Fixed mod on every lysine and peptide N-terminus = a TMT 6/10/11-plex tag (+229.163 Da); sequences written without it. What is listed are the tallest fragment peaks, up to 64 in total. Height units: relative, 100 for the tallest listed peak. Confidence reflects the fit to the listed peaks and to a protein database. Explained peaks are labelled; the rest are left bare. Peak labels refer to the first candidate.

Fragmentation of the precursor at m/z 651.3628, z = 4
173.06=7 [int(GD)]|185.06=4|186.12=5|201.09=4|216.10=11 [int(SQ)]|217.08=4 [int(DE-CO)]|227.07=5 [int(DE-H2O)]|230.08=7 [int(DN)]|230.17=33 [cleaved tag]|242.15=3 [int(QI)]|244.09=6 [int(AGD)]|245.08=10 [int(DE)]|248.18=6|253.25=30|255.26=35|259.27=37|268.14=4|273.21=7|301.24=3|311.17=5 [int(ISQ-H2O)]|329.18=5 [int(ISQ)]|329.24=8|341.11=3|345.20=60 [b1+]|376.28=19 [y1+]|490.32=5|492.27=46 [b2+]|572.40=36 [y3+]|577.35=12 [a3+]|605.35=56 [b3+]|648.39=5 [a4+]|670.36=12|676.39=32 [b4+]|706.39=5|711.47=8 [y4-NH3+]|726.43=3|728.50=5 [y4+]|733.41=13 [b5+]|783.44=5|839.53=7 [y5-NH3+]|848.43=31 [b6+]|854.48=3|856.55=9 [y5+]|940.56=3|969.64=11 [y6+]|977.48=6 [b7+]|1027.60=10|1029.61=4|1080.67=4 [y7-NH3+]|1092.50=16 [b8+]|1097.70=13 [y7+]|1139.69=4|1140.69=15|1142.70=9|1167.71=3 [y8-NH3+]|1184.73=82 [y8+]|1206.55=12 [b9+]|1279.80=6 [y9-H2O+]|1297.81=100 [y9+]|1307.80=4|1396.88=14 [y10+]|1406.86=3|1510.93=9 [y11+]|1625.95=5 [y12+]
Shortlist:
1. N[Deamidated]FLAGDEDNVISQIQRPVK, probability 99%
Modifications: deamidation on N1 | Elemental formula: C109[13C]8H190N28[15N]2O36 | Error: +2.0 ppm | Share of listed intensity explained: 76% | Measured neutral mass: 2601.422 Da

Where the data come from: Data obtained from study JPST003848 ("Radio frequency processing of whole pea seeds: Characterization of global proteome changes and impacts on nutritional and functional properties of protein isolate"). Sample organism: Lathyrus oleraceus subsp. oleraceus. Sample details: material: seed protein isolate. The peptides come from proteins digested with trypsin. Acquisition instrument: Q Exactive.